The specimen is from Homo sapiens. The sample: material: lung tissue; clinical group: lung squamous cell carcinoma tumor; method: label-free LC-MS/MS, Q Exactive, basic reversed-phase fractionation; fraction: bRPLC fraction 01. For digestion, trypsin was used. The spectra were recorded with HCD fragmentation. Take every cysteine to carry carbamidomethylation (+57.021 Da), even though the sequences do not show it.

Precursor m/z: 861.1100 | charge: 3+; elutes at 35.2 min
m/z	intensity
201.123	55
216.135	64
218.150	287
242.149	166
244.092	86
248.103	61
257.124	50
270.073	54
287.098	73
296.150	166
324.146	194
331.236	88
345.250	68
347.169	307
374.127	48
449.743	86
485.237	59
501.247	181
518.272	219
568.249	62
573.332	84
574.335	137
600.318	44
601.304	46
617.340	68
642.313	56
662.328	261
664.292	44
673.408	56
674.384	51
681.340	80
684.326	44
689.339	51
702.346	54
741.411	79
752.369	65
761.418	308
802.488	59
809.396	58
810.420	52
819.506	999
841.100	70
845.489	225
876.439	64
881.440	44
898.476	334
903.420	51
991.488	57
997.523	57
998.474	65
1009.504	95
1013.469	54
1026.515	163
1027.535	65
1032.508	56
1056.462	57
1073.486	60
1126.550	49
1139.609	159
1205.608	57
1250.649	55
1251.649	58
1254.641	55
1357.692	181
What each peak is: y2 at 218.150; y3 at 331.236; y5 at 573.332; y6 at 674.384; y7 at 761.418; y8 at 898.476; y8 2+ at 449.743; y9 at 1026.515; y10 at 1139.609; y15 2+ at 876.439; y21 2+ at 1205.608; b2 at 287.098; b3 at 374.127; b6 at 702.346; b9 at 1073.486; y2-NH3 at 201.123; y8-NH3 at 881.440; y9-NH3 at 1009.504; y11-NH3 at 1250.649; b2-NH3 at 270.073; b6-H2O at 684.326; b9-NH3 at 1056.462; internal-LQEN at 485.237; y11-NH3 13C at 1251.649
Peptide matches:
  (+43.01)-QDSSKLQENLQQLQHSTNQLAK 90%
Chemical formula: C106H177N35O40; Calculated mass: 2580.2892 Da; Precursor mass error: +7.3 ppm; Share of listed intensity explained: 34%; Bond coverage: 14 of 21; Protein match: Syntaxin-12 (STX12, Q86Y82); Species: Homo sapiens; Order taken from the database: S4-L6, E8-N9, L10-Q12, N18-Q19, A21-K22